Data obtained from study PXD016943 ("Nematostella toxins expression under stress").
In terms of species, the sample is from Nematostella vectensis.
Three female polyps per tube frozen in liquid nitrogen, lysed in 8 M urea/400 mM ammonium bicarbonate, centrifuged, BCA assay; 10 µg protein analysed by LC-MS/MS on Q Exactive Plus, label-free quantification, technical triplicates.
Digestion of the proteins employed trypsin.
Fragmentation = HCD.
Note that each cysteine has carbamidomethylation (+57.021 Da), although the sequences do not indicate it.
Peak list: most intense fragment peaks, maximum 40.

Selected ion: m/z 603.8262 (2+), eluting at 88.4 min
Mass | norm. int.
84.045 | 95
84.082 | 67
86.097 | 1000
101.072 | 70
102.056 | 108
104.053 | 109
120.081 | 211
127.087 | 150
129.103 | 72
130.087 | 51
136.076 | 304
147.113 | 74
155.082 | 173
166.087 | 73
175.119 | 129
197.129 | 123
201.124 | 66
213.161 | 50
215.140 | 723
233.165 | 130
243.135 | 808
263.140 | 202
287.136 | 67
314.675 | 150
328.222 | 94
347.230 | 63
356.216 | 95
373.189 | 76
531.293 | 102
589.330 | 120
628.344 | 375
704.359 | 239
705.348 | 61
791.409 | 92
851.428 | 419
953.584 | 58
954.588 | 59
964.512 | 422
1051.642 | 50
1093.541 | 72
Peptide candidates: {"LELFDNQSIK": 0.99}
Molecular formula: C54H87N13O18
Monoisotopic mass: 1205.6292 Da
Error: +7.2 ppm
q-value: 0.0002
Stretches of unproven order: L1-E2, N6-Q7, S8-I9
Peak identities: 147.113 y1, 347.230 y3, 589.330 y5, 704.359 y6, 851.428 y7, 964.512 y8, 243.135 b2, 356.216 b3, 129.103 y1-H2O, 130.087 y1-NH3, 215.140 a2, 328.222 a3, 201.124 internal SI, 84.045 E-H2O immonium, 84.082 K-NH3 immonium, 86.097 L/I immonium, 101.072 Q immonium, 102.056 E immonium, 120.081 F immonium